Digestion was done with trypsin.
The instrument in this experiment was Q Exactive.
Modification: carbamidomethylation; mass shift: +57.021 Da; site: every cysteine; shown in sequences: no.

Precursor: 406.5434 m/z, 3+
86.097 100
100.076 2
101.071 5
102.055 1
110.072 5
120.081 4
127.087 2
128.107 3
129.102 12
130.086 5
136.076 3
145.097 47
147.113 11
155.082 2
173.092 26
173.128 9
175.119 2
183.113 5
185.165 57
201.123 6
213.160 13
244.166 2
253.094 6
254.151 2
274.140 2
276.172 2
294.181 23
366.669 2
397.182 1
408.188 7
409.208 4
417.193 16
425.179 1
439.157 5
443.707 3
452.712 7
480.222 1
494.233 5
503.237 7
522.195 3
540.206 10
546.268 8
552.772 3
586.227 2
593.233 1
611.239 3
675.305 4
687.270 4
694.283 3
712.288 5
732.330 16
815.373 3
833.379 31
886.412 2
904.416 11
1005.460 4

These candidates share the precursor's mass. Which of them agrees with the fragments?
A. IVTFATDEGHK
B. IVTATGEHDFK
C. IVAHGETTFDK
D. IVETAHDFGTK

Select B (IVTATGEHDFK). Compare the matched b and y ions: 7 for A, 15 for B, 6 for C and 5 for D.

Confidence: firm
Peak assignments:
imm L/I	86.097
imm E	102.055
imm H	110.072
imm F	120.081
y1-H2O	129.102
y1-NH3	130.086
int TA-CO	145.097
y1	147.113
int TA-H2O	155.082
int TA	173.092
int VT-CO	173.128
int VT-H2O	183.113
a2	185.165
int VT	201.123
b2	213.160
int HD	253.094
int TAT	274.140
y2-H2O	276.172
y2	294.181
y6 2+	366.669
y7-H2O 2+	408.188
y3	409.208
y7 2+	417.193
int TGEH	425.179
int GEHD	439.157
y8-H2O 2+	443.707
y8 2+	452.712
y9-H2O 2+	494.233
y9 2+	503.237
y4	546.268
y10 2+	552.772
y5	675.305
y6	732.330
y7-H2O	815.373
y7	833.379
y8-H2O	886.412
y8	904.416
y9	1005.460